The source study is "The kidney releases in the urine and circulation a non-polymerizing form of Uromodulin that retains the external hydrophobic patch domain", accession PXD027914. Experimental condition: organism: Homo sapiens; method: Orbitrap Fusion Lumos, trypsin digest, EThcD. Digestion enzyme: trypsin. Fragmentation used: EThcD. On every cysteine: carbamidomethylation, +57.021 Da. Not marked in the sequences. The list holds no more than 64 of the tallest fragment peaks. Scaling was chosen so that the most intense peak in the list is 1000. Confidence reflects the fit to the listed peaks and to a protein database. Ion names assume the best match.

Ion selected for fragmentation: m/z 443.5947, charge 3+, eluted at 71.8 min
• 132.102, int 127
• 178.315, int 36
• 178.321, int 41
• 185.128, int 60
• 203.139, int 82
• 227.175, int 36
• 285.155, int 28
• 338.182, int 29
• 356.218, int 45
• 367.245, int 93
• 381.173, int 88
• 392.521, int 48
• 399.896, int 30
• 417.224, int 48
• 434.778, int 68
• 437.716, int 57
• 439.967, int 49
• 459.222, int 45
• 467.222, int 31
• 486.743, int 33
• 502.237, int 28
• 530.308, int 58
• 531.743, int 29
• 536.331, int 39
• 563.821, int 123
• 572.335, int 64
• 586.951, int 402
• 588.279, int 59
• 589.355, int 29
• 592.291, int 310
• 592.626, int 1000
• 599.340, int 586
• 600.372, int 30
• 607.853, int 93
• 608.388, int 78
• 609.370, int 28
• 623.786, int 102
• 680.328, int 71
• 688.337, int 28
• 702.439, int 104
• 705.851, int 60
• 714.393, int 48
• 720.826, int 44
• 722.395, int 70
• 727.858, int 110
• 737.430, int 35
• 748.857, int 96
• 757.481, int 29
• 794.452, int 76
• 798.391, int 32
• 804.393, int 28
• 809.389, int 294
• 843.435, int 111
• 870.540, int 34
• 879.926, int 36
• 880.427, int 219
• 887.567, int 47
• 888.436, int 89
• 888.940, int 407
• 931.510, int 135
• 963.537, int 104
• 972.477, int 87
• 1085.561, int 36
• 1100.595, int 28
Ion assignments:
132.10: y1
203.14: y2
609.37: y6
536.33: z5
722.40: z7
963.54: z9
1100.60: z10
563.82: b10²⁺
599.34: b11²⁺
367.25: c3
608.39: c5
737.43: c6
794.45: c7
931.51: c8
572.34: c10²⁺
607.85: c11²⁺
185.13: y2-H2O
Peptide: VLHLQEGHLVAI
Chance of being right: 99%
Elemental formula: C61H101N17O16 | Precursor error: +0.8 ppm | Explained intensity: 28% | Bond coverage: 8 of 11 | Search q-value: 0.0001 | Neutral mass: 1327.762 Da